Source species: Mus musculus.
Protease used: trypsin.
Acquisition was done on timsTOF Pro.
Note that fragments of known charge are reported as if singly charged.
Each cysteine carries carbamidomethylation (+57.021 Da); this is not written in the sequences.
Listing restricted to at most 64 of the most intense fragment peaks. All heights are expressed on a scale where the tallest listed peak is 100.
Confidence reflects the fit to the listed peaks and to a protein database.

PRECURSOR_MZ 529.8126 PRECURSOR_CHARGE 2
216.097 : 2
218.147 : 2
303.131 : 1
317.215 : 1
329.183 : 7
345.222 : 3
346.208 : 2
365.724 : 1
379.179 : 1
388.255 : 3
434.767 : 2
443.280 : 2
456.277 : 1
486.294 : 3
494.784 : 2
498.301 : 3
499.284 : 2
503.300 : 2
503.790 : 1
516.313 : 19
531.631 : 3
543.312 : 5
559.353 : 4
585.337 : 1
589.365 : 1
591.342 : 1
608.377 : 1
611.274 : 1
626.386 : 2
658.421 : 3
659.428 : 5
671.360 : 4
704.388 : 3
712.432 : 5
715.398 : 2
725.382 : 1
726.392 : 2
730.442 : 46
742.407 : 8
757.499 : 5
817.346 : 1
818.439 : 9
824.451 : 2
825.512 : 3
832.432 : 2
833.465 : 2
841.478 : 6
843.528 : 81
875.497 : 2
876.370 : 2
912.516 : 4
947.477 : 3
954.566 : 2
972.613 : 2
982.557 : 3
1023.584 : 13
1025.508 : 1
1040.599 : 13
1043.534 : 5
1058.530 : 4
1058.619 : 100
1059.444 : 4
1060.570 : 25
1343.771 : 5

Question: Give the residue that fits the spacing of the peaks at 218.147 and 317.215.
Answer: For a gap of 99.068, the match is valine (V), with residue mass 99.068.

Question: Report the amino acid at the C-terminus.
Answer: Lysine, symbol K.

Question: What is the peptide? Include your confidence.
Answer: SQLK(hib)QAVAK
Chance of being right: 90%
Close rivals: -

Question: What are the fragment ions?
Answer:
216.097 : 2 b2
218.147 : 2 y2
303.131 : 1 unassigned
317.215 : 1 y3
329.183 : 7 b3
345.222 : 3 unassigned
346.208 : 2 unassigned
365.724 : 1 y6 2+
379.179 : 1 unassigned
388.255 : 3 y4
434.767 : 2 unassigned
443.280 : 2 unassigned
456.277 : 1 QLK(hib) internal
486.294 : 3 y8 2+
494.784 : 2 unassigned
498.301 : 3 unassigned
499.284 : 2 y5-NH3
503.300 : 2 unassigned
503.790 : 1 unassigned
516.313 : 19 y5
531.631 : 3 unassigned
543.312 : 5 b4
559.353 : 4 unassigned
585.337 : 1 unassigned
589.365 : 1 unassigned
591.342 : 1 unassigned
608.377 : 1 unassigned
611.274 : 1 unassigned
626.386 : 2 unassigned
658.421 : 3 unassigned
659.428 : 5 unassigned
671.360 : 4 b5
704.388 : 3 unassigned
712.432 : 5 unassigned
715.398 : 2 unassigned
725.382 : 1 b6-NH3
726.392 : 2 unassigned
730.442 : 46 y6
742.407 : 8 b6
757.499 : 5 unassigned
817.346 : 1 unassigned
818.439 : 9 unassigned
824.451 : 2 b7-NH3
825.512 : 3 unassigned
832.432 : 2 unassigned
833.465 : 2 unassigned
841.478 : 6 b7
843.528 : 81 y7
875.497 : 2 unassigned
876.370 : 2 unassigned
912.516 : 4 b8
947.477 : 3 unassigned
954.566 : 2 y8-NH3
972.613 : 2 unassigned
982.557 : 3 unassigned
1023.584 : 13 unassigned
1025.508 : 1 unassigned
1040.599 : 13 unassigned
1043.534 : 5 unassigned
1058.530 : 4 unassigned
1058.619 : 100 prec
1059.444 : 4 unassigned
1060.570 : 25 unassigned
1343.771 : 5 unassigned

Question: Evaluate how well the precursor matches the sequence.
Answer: Theory gives m/z 529.8139; the error is then -2.4 ppm.

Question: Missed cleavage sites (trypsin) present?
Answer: None present.

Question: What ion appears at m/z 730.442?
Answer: For m/z 730.442, the assignment is y6: the last 6 residues (KQAVAK), charge 1+.